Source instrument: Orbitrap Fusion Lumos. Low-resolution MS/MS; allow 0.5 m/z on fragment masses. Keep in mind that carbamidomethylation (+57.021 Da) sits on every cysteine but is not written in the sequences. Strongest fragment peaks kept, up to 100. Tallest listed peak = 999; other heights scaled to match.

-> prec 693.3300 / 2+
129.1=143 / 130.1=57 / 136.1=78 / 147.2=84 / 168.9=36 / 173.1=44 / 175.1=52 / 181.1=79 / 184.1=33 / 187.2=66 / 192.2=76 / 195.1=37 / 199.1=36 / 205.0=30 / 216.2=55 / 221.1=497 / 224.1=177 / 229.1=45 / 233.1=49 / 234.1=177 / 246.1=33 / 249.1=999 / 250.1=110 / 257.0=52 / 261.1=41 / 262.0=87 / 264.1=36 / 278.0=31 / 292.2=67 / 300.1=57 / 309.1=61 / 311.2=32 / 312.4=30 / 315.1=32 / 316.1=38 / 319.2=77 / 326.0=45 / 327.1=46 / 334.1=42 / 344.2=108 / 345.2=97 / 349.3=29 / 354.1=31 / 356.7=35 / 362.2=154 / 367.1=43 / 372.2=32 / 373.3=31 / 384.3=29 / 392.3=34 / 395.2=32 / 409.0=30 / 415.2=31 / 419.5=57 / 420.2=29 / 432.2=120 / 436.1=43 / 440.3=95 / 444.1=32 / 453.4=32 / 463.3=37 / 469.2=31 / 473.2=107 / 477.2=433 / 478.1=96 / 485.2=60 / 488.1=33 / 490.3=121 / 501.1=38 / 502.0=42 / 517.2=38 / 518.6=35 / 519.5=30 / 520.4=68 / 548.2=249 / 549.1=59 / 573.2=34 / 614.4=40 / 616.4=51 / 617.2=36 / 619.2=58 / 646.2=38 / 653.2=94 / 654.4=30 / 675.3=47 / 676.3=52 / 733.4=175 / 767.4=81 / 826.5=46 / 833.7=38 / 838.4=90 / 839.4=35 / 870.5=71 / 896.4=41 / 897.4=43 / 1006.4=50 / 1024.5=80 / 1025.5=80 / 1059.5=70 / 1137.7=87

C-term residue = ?
K (lysine).

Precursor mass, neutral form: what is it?
That works out to 1384.645 Da: (m/z − 1.00728) × 2.

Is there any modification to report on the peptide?
Reportable modification: yes; ammonia loss on the N-terminus.

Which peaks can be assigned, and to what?
y1 +K (147.2), y2 +S (234.1), y4 +QQ (490.3), y5 +Y (653.2), y6 +N (767.4), y7 +A (838.4), y10 +LDA (1137.7), b2 +[-17.0265]-QH (249.1), b4 +LD (477.2), b5 +A (548.2), b6 +A (619.2), b7 +N (733.4), b8 +Y (896.4), y1-H2O (129.1), y4-NH3 (473.2), a2 (221.1), a3 (334.1), b3-H2O or y3-H2O (344.2), y3 or b3 (362.2), imm Y (136.1), b4 M+1 (478.1), b5 M+1 (549.1), y5 M+1 (654.4), y7 M+1 (839.4)

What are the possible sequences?
[-17.0265]-QHLDAANYQQSK
ID confidence: very strong